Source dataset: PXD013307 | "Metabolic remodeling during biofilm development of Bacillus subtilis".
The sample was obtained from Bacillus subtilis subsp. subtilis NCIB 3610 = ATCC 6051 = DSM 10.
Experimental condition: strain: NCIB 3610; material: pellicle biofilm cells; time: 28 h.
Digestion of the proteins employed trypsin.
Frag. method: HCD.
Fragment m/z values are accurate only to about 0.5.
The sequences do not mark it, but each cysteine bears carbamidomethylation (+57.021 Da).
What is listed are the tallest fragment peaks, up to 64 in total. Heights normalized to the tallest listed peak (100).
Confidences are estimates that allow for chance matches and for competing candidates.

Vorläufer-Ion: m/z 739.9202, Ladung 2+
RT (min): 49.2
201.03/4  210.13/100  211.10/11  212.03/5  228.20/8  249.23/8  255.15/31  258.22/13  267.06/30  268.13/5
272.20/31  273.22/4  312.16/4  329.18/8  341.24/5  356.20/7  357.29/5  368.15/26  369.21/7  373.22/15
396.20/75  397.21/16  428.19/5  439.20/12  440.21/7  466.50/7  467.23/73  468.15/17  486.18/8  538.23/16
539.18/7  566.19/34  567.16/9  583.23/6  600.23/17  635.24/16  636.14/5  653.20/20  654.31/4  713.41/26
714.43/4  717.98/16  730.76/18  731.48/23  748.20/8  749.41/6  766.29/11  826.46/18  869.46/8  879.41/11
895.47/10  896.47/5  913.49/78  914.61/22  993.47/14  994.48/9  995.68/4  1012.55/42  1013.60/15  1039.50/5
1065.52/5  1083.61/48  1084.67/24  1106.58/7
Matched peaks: 272.20 [y2], 373.22 [y3], 486.18 [y4], 600.23 [y5], 713.41 [y6], 826.46 [y7], 913.49 [y8], 1012.55 [y9], 1083.61 [y10], 228.20 [b2], 396.20 [b4], 467.23 [b5], 566.19 [b6], 653.20 [b7], 766.29 [b8], 879.41 [b9], 993.47 [b10], 1106.58 [b11], 356.20 [y3-NH3], 583.23 [y5-NH3], 895.47 [y8-H2O], 1065.52 [y10-H2O], 210.13 [b2-H2O], 267.06 [b3-H2O], 635.24 [b7-H2O], 368.15 [a4], 439.20 [a5], 538.23 [a6], 730.76 [p-H2O++], 397.21 [b4 isotope], 468.15 [b5 isotope], 567.16 [b6 isotope], 636.14 [b7-H2O isotope], 654.31 [b7 isotope], 714.43 [y6 isotope], 914.61 [y8 isotope], 994.48 [b10 isotope], 1013.60 [y9 isotope], 1084.67 [y10 isotope]
Rank 1: QVGE[-18.0106]AVSILNLTPR
Certainty: 0.85
Modified residues: dehydration on E4 | Formula: C65H111N19O20 | Calculated mass: 1477.8253 Da | Intensity explained: 81% | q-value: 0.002 | Source protein: Large ribosomal subunit protein uL22 (rplV, P42060) | Protein's organism: Bacillus subtilis | Neutral mass: 1477.826 Da